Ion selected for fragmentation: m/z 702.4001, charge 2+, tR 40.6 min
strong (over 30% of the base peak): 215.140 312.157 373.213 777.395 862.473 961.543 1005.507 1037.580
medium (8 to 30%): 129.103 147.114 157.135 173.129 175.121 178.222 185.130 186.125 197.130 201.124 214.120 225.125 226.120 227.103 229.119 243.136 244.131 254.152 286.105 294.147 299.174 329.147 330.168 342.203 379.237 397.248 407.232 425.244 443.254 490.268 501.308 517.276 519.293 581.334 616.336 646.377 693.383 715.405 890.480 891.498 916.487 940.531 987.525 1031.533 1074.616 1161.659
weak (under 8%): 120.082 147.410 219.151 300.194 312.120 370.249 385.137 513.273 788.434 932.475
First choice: ELSLVFVDKPEK [0.99]
Mods: none; Formula: C65H106N14O20; Calculated monoisotopic mass: 1402.7708 Da; Precursor mass error: +10.6 ppm; Residues the ladder does not order: E1-L2, P10-E11
Labelled peaks: 147.114 -> y1 +K | 373.213 -> y3 +PE | 501.308 -> y4 +K | 616.336 -> y5 +D | 715.405 -> y6 +V | 862.473 -> y7 +F | 961.543 -> y8 +V | 1161.659 -> y10 +SL | 581.334 -> y10 2+ | 243.136 -> b2 +EL | 330.168 -> b3 +S | 443.254 -> b4 +L | 129.103 -> y1-H2O | 225.125 -> b2-H2O | 312.157 -> b3-H2O | 425.244 -> b4-H2O | 215.140 -> a2 | 173.129 -> internal LS-CO | 201.124 -> internal LS | 227.103 -> internal PE | 244.131 -> internal DK | 300.194 -> internal SLV | 490.268 -> internal FVDK | 120.082 -> immonium F

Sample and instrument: Recorded for this sample: run type: standard; material: synthetic tryptic peptide pool. Spectra were acquired by HCD fragmentation; the instrument was Orbitrap Fusion ETD. Origin: chemical peptide synthesis.